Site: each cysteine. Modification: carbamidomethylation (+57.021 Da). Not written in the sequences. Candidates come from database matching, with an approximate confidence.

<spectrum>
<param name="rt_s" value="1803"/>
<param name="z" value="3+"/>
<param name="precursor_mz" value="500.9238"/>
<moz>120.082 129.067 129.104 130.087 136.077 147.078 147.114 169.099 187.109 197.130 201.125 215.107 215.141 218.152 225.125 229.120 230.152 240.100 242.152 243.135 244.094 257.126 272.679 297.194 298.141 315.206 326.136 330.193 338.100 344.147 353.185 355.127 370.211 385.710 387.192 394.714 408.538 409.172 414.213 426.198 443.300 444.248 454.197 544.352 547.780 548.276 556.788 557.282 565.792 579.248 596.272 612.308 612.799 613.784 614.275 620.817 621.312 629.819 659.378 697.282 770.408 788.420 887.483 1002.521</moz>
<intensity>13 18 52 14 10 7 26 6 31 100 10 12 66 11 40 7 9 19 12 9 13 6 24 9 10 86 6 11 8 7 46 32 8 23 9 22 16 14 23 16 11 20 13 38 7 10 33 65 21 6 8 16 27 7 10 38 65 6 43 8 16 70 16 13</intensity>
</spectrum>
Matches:
1. ELQQDVEDTKPAK	secure, 99%
Mods: none
Formula: C63H105N17O25
Share of listed intensity explained: 70%
Backbone bonds with an ion: 11 of 12
From protein: GRAM domain-containing protein 2B (GRAMD2B, Q96HH9)
Position in protein: 3-15
Observed mass: 1499.750 Da
Fragment assignments:
147.114 → y1
218.152 → y2
315.206 → y3
443.300 → y4
544.352 → y5
272.679 → y5++
659.378 → y6
330.193 → y6++
788.420 → y7
394.714 → y7++
887.483 → y8
444.248 → y8++
1002.521 → y9
565.792 → y10++
629.819 → y11++
243.135 → b2
614.275 → b5
129.104 → y1-H2O
130.087 → y1-NH3
201.125 → y2-NH3
297.194 → y3-H2O
770.408 → y7-H2O
385.710 → y7-H2O++
556.788 → y10-H2O++
557.282 → y10-NH3++
620.817 → y11-H2O++
621.312 → y11-NH3++
225.125 → b2-H2O
353.185 → b3-H2O
596.272 → b5-H2O
215.141 → a2
169.099 → int(PA)
229.120 → int(VE)
230.152 → int(TK)
242.152 → int(LQ)
244.094 → int(QD)
257.126 → int(QQ)
326.136 → int(DVE-H2O)
344.147 → int(DVE)
370.211 → int(LQQ)

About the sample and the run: The sample under study is from Homo sapiens. Fragmentation by HCD.